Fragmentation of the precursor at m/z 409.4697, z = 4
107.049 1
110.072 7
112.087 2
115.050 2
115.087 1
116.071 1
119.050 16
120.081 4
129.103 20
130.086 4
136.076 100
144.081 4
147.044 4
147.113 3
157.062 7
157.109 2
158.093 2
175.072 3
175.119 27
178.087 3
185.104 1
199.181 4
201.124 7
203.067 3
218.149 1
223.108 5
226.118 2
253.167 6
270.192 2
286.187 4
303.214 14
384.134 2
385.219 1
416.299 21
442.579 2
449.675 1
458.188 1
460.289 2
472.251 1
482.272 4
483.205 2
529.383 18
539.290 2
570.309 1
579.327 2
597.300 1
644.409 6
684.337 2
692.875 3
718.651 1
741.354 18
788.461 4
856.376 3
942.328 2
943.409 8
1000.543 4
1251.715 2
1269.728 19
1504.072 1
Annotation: y1 +R (175.119); y2 +K (303.214); y3 +I (416.299); y4 +L (529.383); y5 +D (644.409); y7 +GS (788.461); y9 +PD (1000.543); y11 +IR (1269.728); y12(2+) +D (692.875); y1-H2O (157.109); y1-NH3 (158.093); y2-NH3 (286.187); y10-NH3(2+) (570.309); y11-H2O (1251.715); a2 (223.108); internal SD-CO (175.072); internal SD (203.067); internal IR (270.192); internal DIR (385.219); internal SDIR (472.251); internal DIRP (482.272); immonium R-NH3 (112.087); immonium Y (136.076)
Rank 1: YSDIRPDGSDLIKR
Conf.: 99%
Could also be: none found
Modifications: none | Explained intensity: 62% | Cleavages seen: 9 of 13 | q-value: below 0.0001 | Observed mass: 1633.850 Da | Residues whose order the peaks leave open: Y1-S2, I4-R5, P6-D7, G8-S9

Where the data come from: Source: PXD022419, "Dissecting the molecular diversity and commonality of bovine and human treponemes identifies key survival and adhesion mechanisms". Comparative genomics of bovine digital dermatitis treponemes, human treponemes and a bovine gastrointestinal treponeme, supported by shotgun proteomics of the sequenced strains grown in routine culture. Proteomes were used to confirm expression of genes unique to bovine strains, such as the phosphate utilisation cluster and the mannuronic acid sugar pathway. The sample: material: cell pellet. Protein cleavage by trypsin. Tandem mass spectra were obtained on Q Exactive.